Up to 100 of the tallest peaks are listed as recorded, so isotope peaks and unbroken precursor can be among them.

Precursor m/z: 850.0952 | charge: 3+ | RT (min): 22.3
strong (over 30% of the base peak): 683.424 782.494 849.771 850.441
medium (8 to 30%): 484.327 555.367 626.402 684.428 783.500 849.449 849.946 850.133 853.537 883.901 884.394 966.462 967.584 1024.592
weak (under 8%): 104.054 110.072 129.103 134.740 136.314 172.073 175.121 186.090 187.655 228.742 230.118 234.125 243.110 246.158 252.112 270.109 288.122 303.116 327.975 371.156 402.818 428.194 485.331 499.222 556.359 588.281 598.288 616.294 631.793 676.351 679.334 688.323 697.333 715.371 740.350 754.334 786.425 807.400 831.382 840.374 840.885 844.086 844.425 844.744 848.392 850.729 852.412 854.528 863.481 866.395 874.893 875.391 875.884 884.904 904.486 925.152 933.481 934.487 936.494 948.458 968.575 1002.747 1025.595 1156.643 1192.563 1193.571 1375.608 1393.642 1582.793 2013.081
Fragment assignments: Imm-M (104.05), Imm-H (110.07), internal GN (172.07), y1 (175.12), internal NA (186.09), internal GNA (243.11), internal HN (252.11), b3-H2O (270.11), b3 (288.12), internal NMG (303.12), b4-H2O (371.16), y4 (484.33), y4 iso1 (485.33), b5-H2O (499.22), y5 (555.37), b11-NH3^2 (588.28), b6-H2O (598.29), b6 (616.29), y6 (626.40), b12-NH3^2 (631.79), y7 (683.42), y7 iso1 (684.43), b13-H2O^2 (688.32), b13^2 (697.33), b7 (715.37), b14-NH3^2 (754.33), y8 (782.49), y8 iso1 (783.50), prec-H2O^3 (844.09), prec-H2O^3 iso1 (844.43), b16^2 (848.39), b8 (852.41), y9 (853.54), b17-H2O^2 (874.89), b17-H2O^2 iso1 (875.39), b17^2 (883.90), b9-H2O (948.46), b9 (966.46), y10 (967.58), y11 (1024.59), y11 iso1 (1025.60), b11 (1192.56), b11 iso1 (1193.57), b13-H2O (1375.61), b13 (1393.64), y16 (1582.79)
Top hit: ESATQVVHNPESNMGNAVGAAPVLR
Est. probability: 0.99
Elemental formula: C106H174N34O37S | Calculated mass: 2547.2500 Da | Precursor mass error: +5.4 ppm | Matched intensity: 59% | Bonds covered: 16 of 24 | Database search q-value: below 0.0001 | Protein match: Amidohydrolase family (DEACI_0295, A0A8S0VYG4) | Residues: 275-299 | Species: Acididesulfobacillus acetoxydans | Precursor neutral mass: 2547.264 Da | Order not fixed by the main ion series: E1-A3, T4-V6, P10-E11, S12-N13, P22-L24

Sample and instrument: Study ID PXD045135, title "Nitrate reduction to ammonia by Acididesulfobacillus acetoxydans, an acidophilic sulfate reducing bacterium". Organism(s): Acididesulfobacillus acetoxydans. Experimental condition: strain: DSM 29876; material: cells; medium: anoxic basal medium with glycerol and yeast extract; time: mid-exponential phase; treatment: nitrate as electron acceptor (20 mM nitrate). Enzyme: trypsin. Instrument: Orbitrap Exploris 480; fragmentation: HCD.